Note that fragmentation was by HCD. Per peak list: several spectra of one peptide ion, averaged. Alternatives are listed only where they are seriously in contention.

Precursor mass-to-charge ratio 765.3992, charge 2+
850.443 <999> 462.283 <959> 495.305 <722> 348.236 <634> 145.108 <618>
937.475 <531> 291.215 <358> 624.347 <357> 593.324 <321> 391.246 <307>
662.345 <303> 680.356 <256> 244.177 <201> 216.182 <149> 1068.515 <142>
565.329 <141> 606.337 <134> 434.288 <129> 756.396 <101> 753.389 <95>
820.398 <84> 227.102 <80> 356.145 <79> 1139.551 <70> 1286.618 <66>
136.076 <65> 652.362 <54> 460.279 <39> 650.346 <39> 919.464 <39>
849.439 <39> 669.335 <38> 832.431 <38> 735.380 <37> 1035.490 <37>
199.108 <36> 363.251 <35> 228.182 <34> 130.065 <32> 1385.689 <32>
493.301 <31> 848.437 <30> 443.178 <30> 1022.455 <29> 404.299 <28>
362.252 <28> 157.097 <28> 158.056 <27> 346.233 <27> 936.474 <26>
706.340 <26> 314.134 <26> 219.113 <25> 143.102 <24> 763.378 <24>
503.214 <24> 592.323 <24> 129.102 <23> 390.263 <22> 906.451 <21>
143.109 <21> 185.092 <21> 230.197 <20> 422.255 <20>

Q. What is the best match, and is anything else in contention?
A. [iTRAQ4plex]-VFAMSPEEFGK[iTRAQ4plex] (prob. 99%)

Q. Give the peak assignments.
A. 291.215 y1 | 348.236 y2 | 495.305 y3 | 624.347 y4 | 753.389 y5 | 850.443 y6 | 937.475 y7 | 1068.515 y8 | 1139.551 y9 | 1286.618 y10 | 244.177 b1 | 391.246 b2 | 462.283 b3 | 593.324 b4 | 680.356 b5 | 906.451 b7 | 1035.490 b8 | 606.337 y4-H2O | 735.380 y5-H2O | 832.431 y6-H2O | 919.464 y7-H2O | 662.345 b5-H2O | 216.182 a1 | 363.251 a2 | 434.288 a3 | 565.329 a4 | 652.362 a5 | 756.396 p-H2O 2+ | 157.097 int(SP-CO) | 185.092 int(SP) | 199.108 int(PE-CO) | 219.113 int(FA) | 227.102 int(PE) | 314.134 int(SPE) | 356.145 int(PEE) | 443.178 int(SPEE) | 503.214 int(PEEF) | 145.108 whole tag